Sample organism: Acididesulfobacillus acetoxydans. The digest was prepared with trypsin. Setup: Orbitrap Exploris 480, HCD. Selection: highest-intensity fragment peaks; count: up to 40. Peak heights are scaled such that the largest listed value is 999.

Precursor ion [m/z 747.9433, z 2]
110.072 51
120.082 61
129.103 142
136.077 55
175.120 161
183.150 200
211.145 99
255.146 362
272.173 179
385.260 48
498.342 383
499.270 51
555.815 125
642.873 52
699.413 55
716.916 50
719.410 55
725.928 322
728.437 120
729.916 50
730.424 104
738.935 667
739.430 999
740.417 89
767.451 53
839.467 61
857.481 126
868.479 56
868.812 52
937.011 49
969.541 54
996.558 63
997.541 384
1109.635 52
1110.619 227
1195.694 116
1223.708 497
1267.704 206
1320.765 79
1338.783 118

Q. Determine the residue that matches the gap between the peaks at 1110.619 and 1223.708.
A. Peak-to-peak difference 113.089; matches leucine or isoleucine (L/I), residue mass 113.084.

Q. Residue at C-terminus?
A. Arginine, i.e. R.

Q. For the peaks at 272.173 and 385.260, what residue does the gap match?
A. The spacing of 113.087 matches leucine or isoleucine (L/I), whose residue mass is 113.084.

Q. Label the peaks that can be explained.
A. y1 (175.120); y2 (272.173); y3 (385.260); y4 (498.342); y6 (728.437); y7 (857.481); y11^2+ (642.873); y12^2+ (699.413); b2 (211.145); b7 (767.451); b9 (997.541); b9^2+ (499.270); b10 (1110.619); b10^2+ (555.815); b11 (1223.708); b12 (1320.765); y2-NH3 (255.146); y7-H2O (839.467); y8-NH3 (996.558); y9-NH3 (1109.635); y11-NH3 (1267.704); a2 (183.150); a9 (969.541); precursor-H2O^2+ (738.935); precursor-NH3^2+ (739.430)

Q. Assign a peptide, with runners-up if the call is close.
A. PLGTLRETELLPR (very high, 99%)

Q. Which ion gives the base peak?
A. That peak, m/z 739.430, is precursor-NH3^2+: the whole peptide after loss of ammonia.

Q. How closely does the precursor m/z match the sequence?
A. Using the theoretical m/z of 747.9356, one obtains an error of +10.3 ppm.